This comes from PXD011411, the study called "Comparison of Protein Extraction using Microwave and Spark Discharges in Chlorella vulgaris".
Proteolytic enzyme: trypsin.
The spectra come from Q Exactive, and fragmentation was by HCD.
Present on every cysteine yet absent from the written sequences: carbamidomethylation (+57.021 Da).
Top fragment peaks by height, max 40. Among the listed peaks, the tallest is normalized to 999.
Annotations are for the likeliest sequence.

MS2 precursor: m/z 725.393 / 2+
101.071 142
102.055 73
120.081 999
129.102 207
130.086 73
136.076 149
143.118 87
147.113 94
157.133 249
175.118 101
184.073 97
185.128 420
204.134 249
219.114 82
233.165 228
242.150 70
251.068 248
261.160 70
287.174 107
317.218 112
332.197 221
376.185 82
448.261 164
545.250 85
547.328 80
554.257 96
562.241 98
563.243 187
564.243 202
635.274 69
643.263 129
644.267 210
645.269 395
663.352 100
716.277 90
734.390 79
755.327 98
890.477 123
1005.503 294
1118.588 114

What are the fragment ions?
147.113 is y1; 204.134 is y2; 317.218 is y3; 448.261 is y4; 547.328 is y5; 890.477 is y9; 1005.503 is y10; 1118.588 is y11; 185.128 is b2; 332.197 is b3; 129.102 is y1-H2O; 130.086 is y1-NH3; 157.133 is a2; 219.114 is AF internal; 233.165 is FL-CO internal; 261.160 is FL internal; 376.185 is FLD internal; 120.081 is Imm-F

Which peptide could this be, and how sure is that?
IAFLDGNTAVMLGK [99%]

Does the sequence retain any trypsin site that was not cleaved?
None present.

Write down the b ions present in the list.
b2 and b3.

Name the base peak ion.
It is Imm-F at m/z 120.081: the immonium ion of phenylalanine.